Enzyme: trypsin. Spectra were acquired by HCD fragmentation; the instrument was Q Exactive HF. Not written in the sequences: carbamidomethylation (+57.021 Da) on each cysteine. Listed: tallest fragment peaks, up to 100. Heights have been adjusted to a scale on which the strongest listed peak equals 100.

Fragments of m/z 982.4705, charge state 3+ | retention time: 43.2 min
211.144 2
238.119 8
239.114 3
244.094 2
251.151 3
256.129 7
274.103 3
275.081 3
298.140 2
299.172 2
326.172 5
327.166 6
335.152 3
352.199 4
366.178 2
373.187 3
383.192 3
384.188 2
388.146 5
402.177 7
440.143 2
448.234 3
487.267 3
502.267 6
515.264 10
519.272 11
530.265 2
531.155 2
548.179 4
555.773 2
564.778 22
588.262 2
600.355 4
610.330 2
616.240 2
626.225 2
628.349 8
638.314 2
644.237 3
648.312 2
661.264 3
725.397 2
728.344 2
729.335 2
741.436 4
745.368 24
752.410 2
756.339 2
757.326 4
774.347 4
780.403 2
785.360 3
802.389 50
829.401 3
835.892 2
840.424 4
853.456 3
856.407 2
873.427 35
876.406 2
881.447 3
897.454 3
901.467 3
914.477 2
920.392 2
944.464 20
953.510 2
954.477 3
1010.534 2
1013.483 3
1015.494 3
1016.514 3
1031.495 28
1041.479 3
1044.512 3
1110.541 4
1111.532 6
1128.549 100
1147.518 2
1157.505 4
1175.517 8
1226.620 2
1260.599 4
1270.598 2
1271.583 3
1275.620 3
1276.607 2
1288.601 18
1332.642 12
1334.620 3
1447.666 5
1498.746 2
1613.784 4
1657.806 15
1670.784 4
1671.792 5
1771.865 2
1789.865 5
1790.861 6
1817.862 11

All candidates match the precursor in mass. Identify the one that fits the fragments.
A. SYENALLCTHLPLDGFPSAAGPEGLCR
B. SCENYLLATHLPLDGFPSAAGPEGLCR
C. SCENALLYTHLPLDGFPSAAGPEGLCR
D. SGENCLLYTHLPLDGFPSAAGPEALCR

Select D (SGENCLLYTHLPLDGFPSAAGPEALCR). The b and y ion matches total 4 for A, 3 for B, 3 for C and 31 for D.

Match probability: 99%
Fragment assignments: 211.144 int(LP); 238.119 int(PSA-H2O); 239.114 int(TH); 244.094 int(EN); 251.151 int(HL); 256.129 int(PSA); 274.103 b3; 275.081 int(NC); 298.140 int(PEA); 326.172 int(PLD); 327.166 int(PSAA); 335.152 y2; 352.199 int(THL); 373.187 y6 2+; 383.192 int(PLDG); 384.188 int(PSAAG); 388.146 b4; 402.177 int(YTH); 448.234 y3; 515.264 int(LYTH); 519.272 y4; 530.265 int(PLDGF); 531.155 b5-NH3; 548.179 b5; 555.773 y11-H2O 2+; 564.778 y11 2+; 588.262 b10 2+; 638.314 y12 2+; 644.237 b6-NH3; 648.312 y5; 661.264 b6; 728.344 y6-NH3; 745.368 y6; 756.339 b7-H2O; 757.326 b7-NH3; 774.347 b7; 785.360 y7-NH3; 802.389 y7; 829.401 y16 2+; 835.892 b15 2+; 856.407 y8-NH3; 873.427 y8; 920.392 b8-NH3; 944.464 y9; 954.477 y18 2+; 1013.483 y10-H2O; 1031.495 y10; 1110.541 y11-H2O; 1111.532 y11-NH3; 1128.549 y11; 1147.518 a10; 1157.505 b10-H2O; 1175.517 b10; 1260.599 a11; 1270.598 b11-H2O; 1271.583 b11-NH3; 1275.620 y12; 1288.601 b11; 1332.642 y13; 1447.666 y14; 1498.746 b13; 1657.806 y16; 1670.784 b15; 1671.792 b15 isotope; 1789.865 a16; 1790.861 a16 isotope; 1817.862 b16